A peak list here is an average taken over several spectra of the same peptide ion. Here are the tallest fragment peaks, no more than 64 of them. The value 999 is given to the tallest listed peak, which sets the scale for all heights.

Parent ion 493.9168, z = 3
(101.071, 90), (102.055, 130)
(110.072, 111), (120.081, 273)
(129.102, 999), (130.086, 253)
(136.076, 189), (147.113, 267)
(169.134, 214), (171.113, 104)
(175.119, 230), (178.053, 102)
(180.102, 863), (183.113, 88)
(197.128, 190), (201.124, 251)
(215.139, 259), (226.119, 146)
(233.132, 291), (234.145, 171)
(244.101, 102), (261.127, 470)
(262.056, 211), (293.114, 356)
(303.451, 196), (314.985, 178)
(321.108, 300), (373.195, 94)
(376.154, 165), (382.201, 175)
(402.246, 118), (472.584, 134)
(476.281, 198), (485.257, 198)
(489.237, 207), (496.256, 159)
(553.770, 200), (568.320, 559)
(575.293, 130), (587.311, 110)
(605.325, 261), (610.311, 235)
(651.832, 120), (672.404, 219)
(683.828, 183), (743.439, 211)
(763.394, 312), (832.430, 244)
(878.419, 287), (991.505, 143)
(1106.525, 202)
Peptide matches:
1. IM(ox)IDLDGTENKSK - 0.99
Formula: C61H106N16O24S | Monoisotopic mass: 1478.7287 Da | Backbone bonds with an ion: 10 of 12 | Protein's organism: Escherichia coli
Marked peaks:
147.113,y1
234.145,y2
476.281,y4
605.325,y5
763.394,y7
382.201,y7++
878.419,y8
991.505,y9
496.256,y9++
1106.525,y10
553.770,y10++
610.311,y11++
683.828,y12++
261.127,b2
489.237,b4
129.102,y1-H2O
130.086,y1-NH3
587.311,y5-H2O
373.195,y7-H2O++
651.832,y12-CH4SO++
197.128,b2-CH4SO
233.132,a2
472.584,precursor-CH4SO+++
376.154,internal M(ox)ID
102.055,imm E

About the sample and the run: Material from Escherichia coli was analysed. Acquired with HCD fragmentation.